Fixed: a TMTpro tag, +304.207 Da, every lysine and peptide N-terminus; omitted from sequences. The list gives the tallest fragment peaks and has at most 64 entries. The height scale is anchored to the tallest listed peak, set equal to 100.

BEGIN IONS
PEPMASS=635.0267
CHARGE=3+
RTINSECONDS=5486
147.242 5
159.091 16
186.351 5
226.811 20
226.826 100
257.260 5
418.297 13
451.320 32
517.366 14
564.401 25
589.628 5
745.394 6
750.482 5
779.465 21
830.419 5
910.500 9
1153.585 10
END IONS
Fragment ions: 159.09 is W immonium; 418.30 is b1; 451.32 is y1; 517.37 is b2; 564.40 is y2; 750.48 is y3; 779.47 is b4; 910.50 is b5; 1153.59 is b7
Rank 1: IVFDMNEWLK, probability 99%
Theoretical neutral mass: 1902.0570 Da; Precursor mass error: +0.6 ppm; Bond coverage: 7 of 9; Protein match: Arginine--tRNA ligase (argS, Q6MLI2); Protein positions: 446-455; Species: Bdellovibrio bacteriovorus; Measured neutral mass: 1902.058 Da; Order taken from the database: F3-D4, N6-E7

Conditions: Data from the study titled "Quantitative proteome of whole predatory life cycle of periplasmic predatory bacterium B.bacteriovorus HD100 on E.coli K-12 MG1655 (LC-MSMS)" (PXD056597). The biological material was derived from Bdellovibrio bacteriovorus HD100. Recorded for this sample: strain: HD100 and K-12 MG1655; material: cell pellet; genotype: wild type; medium: Ca/HEPES buffer. The protease here was trypsin. These spectra were measured on Orbitrap Fusion Lumos.